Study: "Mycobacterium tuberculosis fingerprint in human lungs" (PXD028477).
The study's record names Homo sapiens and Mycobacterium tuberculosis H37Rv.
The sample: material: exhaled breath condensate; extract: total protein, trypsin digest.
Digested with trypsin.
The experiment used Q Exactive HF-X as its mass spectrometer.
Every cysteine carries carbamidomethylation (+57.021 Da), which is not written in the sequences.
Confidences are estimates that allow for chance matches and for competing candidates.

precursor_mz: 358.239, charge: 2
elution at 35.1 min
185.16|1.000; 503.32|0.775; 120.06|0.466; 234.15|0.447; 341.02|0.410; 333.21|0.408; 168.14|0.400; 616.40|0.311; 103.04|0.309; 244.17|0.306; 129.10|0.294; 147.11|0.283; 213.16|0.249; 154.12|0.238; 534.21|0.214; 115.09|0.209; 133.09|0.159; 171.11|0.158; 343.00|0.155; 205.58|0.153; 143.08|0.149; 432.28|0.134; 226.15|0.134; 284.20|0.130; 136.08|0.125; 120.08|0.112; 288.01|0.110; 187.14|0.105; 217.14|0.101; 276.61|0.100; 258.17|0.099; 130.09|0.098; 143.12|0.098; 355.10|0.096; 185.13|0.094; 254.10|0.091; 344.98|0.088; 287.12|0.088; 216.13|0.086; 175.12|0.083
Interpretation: VLAVVSK
ID confidence: 0.99
Other contenders: none
Theoretical neutral mass: 714.4640 Da; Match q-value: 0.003; Protein match: Co-chaperonin GroES (groES, P9WPE5); Residues: 94-100; Organism: Mycobacterium tuberculosis
Matched peaks:
- y1-H2O, 129.10
- y1-NH3, 130.09
- int. AV-CO, 143.12
- y1, 147.11
- int. AV, 171.11
- int. LA, 185.13
- a2, 185.16
- b2, 213.16
- y2-H2O, 216.13
- y2, 234.15
- b3, 284.20
- y3, 333.21
- y4, 432.28
- y5, 503.32
- y6, 616.40